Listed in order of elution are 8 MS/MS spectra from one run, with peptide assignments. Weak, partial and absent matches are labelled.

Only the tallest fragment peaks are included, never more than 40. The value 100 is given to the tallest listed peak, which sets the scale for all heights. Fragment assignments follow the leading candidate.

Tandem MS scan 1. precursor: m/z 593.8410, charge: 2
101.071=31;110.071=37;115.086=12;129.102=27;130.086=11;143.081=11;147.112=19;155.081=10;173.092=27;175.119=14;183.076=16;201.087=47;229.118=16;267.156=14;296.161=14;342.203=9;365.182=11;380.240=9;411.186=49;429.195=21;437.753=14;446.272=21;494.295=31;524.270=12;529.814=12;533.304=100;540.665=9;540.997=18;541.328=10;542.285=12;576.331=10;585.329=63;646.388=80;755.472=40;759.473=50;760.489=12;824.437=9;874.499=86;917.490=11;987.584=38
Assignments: 175.119 -> y1; 917.490 -> y9; 585.329 -> precursor-17^2
Putative IDs: {"IRGEAIAAMVR": "60%"}
Precursor neutral mass: 1185.667 Da

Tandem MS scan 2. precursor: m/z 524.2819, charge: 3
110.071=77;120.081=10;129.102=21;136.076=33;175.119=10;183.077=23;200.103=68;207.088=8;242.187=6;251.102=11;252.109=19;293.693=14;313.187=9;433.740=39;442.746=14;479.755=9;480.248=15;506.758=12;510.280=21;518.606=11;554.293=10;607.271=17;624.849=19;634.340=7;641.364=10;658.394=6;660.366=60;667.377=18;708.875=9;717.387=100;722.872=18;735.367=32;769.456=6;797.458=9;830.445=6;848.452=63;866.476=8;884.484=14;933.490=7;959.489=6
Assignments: 175.119 -> y1; 293.693 -> y5^2; 624.849 -> y11^2; 660.366 -> y12^2; 717.387 -> y13^2; 252.109 -> b2; 797.458 -> y7-17; 708.875 -> y13-17^2; 518.606 -> precursor-17^3; 110.071 -> imm H; 120.081 -> imm F
Putative IDs: {"HNAGFMVLDRLAAR": "90%"}
Calculated mass: 1569.8198 Da
Cleavages seen: 5 of 13
Protein's organism: Akkermansia muciniphila
Precursor neutral mass: 1569.824 Da
Order not fixed by the main ion series: G4-D9, R10-A13

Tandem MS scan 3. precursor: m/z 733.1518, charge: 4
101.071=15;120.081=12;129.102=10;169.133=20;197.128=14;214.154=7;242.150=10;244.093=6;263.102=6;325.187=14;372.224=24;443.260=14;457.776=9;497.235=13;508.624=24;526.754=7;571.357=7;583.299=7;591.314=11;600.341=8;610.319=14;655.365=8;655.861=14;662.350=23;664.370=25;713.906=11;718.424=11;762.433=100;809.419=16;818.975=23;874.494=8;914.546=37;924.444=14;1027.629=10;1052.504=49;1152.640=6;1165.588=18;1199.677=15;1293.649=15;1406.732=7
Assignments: 372.224 -> y4; 443.260 -> y5; 571.357 -> y6; 718.424 -> y7; 914.546 -> y9; 457.776 -> y9^2; 1027.629 -> y10; 1199.677 -> y12; 600.341 -> y12^2; 664.370 -> y13^2; 713.906 -> y14^2; 762.433 -> y15^2; 508.624 -> y15^3; 818.975 -> y16^2; 591.314 -> b5; 662.350 -> b6; 809.419 -> b7; 924.444 -> b8; 1052.504 -> b9; 526.754 -> b9^2; 1165.588 -> b10; 583.299 -> b10^2; 1293.649 -> b11; 1406.732 -> b12; 129.102 -> y1-18; 655.365 -> y13-18^2; 655.861 -> y13-17^2; 874.494 -> y17-17^2; 169.133 -> int. PV-28; 197.128 -> int. PV; 214.154 -> int. QL-28; 242.150 -> int. QL; 244.093 -> int. DQ; 263.102 -> int. FD; 325.187 -> int. PVQ; 497.235 -> int. PVQGD; 610.319 -> int. PVQGDL; 101.071 -> imm Q; 120.081 -> imm F
Putative IDs: {"KGYELAFDQLQLPVQGDLPVFKAPAGK": "99%"}
Calculated mass: 2928.5749 Da
Cleavages seen: 17 of 26
Protein's organism: Akkermansia muciniphila
Precursor neutral mass: 2928.578 Da
Order not fixed by the main ion series: K1-L5, G16-D17, P19-V20, P24-K27

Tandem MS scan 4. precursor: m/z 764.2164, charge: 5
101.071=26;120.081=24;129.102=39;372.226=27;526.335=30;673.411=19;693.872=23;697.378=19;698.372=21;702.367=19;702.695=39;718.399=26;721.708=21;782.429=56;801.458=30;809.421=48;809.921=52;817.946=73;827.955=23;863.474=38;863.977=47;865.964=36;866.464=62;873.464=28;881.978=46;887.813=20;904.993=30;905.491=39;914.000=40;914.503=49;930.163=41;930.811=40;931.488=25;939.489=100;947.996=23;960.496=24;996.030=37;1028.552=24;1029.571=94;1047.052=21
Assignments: 718.399 -> y12^2; 782.429 -> y13^2; 817.946 -> y14^2; 881.978 -> y15^2; 939.489 -> y16^2; 996.030 -> y17^2; 930.163 -> y24^3; 526.335 -> b5; 801.458 -> b7; 1029.571 -> b9; 827.955 -> b14^2; 863.474 -> b15^2; 914.000 -> b16^2; 129.102 -> y1-18; 873.464 -> y15-17^2; 904.993 -> b16-18^2; 905.491 -> b16-17^2; 697.378 -> int. PRPFQA; 101.071 -> imm Q; 120.081 -> imm F; 863.977 -> b15^2 iso1; 914.503 -> b16^2 iso1
Putative IDs: {"KGQVLFQIDPRPFQATLDQAQGRLEQYEATLKK": "90%"}
Calculated mass: 3816.0323 Da
Cleavages seen: 11 of 32
Protein's organism: Akkermansia muciniphila
Precursor neutral mass: 3816.046 Da
Order not fixed by the main ion series: K1-L5, F6-Q7, I8-D9, P10-Q14, G22-K33

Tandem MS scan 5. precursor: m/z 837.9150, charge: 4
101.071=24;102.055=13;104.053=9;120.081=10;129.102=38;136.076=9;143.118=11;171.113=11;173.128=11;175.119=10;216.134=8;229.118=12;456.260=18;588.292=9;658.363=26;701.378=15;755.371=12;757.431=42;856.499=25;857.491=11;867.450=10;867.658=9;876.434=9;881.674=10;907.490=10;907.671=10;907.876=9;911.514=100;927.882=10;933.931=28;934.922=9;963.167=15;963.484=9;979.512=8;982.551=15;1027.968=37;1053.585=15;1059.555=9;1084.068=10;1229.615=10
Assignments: 175.119 -> y1; 588.292 -> y5; 701.378 -> y6; 911.514 -> y8; 456.260 -> y8^2; 982.551 -> y9; 1053.585 -> y10; 755.371 -> b6; 933.931 -> b16^2; 1027.968 -> b18^2; 229.118 -> y4-17^2; 143.118 -> int. GI-28; 171.113 -> int. GI; 101.071 -> imm Q; 102.055 -> imm E; 104.053 -> imm M; 120.081 -> imm F; 136.076 -> imm Y
Putative IDs: {"HFLEDIKDGVYDGYVDMGIQAAPILNPAMR": "90%"}
Calculated mass: 3347.6319 Da
Cleavages seen: 9 of 29
Protein's organism: Akkermansia muciniphila
Precursor neutral mass: 3347.631 Da
Order not fixed by the main ion series: H1-I6, K7-D16, M17-G18, I19-Q20, P23-I24, N26-M29

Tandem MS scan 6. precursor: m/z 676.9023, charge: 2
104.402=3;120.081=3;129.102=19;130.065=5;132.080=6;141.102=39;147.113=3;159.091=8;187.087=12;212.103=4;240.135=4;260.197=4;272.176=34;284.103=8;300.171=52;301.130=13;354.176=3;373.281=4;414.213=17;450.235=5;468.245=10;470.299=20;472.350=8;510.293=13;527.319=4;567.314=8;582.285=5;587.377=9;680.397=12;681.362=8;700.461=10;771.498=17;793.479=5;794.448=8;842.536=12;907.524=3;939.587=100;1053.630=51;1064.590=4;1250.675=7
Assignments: 147.113 -> y1; 260.197 -> y2; 373.281 -> y3; 472.350 -> y4; 587.377 -> y5; 700.461 -> y6; 771.498 -> y7; 842.536 -> y8; 939.587 -> y9; 470.299 -> y9^2; 1053.630 -> y10; 527.319 -> y10^2; 300.171 -> b2; 414.213 -> b3; 129.102 -> y1-18; 272.176 -> a2; 212.103 -> int. NP; 240.135 -> int. PAA; 301.130 -> int. WN; 354.176 -> int. NPAA; 468.245 -> int. PAALD; 567.314 -> int. PAALDV; 159.091 -> imm W
Putative IDs: {"LWNPAALDVLLK": "99%"}
Calculated mass: 1351.7864 Da
Cleavages seen: 10 of 11
Protein's organism: Akkermansia muciniphila
Precursor neutral mass: 1351.790 Da
Order not fixed by the main ion series: L1-W2

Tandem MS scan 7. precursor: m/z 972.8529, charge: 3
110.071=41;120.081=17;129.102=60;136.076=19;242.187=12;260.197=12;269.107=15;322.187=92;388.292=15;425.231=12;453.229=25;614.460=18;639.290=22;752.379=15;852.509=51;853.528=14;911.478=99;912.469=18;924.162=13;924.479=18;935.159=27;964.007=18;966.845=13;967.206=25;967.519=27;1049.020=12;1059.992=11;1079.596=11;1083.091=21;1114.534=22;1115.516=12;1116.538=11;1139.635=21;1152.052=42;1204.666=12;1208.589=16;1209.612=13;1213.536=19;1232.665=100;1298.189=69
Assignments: 260.197 -> y2; 388.292 -> y3; 614.460 -> y5; 852.509 -> y15^2; 1083.091 -> y19^2; 1139.635 -> y20^2; 1232.665 -> y22^2; 1298.189 -> y23^2; 911.478 -> y24^3; 935.159 -> y25^3; 322.187 -> b3; 453.229 -> b4; 639.290 -> b6; 752.379 -> b7; 1213.536 -> b11; 1152.052 -> b21^2; 1208.589 -> b22^2; 129.102 -> y1-18; 242.187 -> y2-18; 425.231 -> a4; 966.845 -> precursor-18^3; 269.107 -> int. HM; 110.071 -> imm H
Putative IDs: {"IAHMGELTMNDMRSITSSIVDILKLK": "90%"}
Calculated mass: 2915.5283 Da
Cleavages seen: 11 of 25
Protein's organism: Akkermansia muciniphila
Precursor neutral mass: 2915.537 Da
Order not fixed by the main ion series: G5-E6, T8-D11, M12-D21, L25-K26

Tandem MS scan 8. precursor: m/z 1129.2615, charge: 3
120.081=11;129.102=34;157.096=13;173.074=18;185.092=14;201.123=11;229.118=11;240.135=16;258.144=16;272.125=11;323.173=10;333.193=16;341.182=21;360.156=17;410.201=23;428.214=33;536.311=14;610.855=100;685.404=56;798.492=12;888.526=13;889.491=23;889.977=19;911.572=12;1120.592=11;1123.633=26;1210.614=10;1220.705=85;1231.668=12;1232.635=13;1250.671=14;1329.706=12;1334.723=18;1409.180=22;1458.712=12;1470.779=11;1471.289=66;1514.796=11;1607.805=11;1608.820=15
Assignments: 333.193 -> y2; 685.404 -> y6; 798.492 -> y7; 911.572 -> y8; 1123.633 -> y10; 1220.705 -> y11; 610.855 -> y11^2; 157.096 -> b2; 258.144 -> b3; 1470.779 -> b30^2; 240.135 -> b3-18; 341.182 -> b4-18; 428.214 -> b5-18; 129.102 -> a2; 185.092 -> int. SP; 201.123 -> int. VT; 229.118 -> int. DL; 536.311 -> int. PPDLL
Putative IDs: {"GVTTSPWSAAQLAGHLVCGTDLPPDLLPAALWK": "90%"}
Calculated mass: 3384.7540 Da
Cleavages seen: 9 of 32
Protein's organism: Akkermansia muciniphila
Precursor neutral mass: 3384.763 Da
Order not fixed by the main ion series: G1-V2, T4-L22, P24-D25, P28-A30, W32-K33

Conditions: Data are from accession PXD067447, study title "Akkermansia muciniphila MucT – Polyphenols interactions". Organism of origin: Akkermansia muciniphila ATCC BAA-835. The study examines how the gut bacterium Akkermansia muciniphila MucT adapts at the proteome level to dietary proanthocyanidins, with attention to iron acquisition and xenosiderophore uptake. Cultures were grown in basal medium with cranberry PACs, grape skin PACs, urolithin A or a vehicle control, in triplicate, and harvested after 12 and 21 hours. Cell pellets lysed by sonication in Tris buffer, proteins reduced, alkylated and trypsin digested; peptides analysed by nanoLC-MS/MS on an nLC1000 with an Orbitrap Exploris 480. Conditions of this sample: strain: MucT (ATCC BAA-835); material: cells; medium: basal medium; treatment: vehicle control; time: 12 h. The digestion used trypsin. Instrument: Orbitrap Exploris 480, HCD.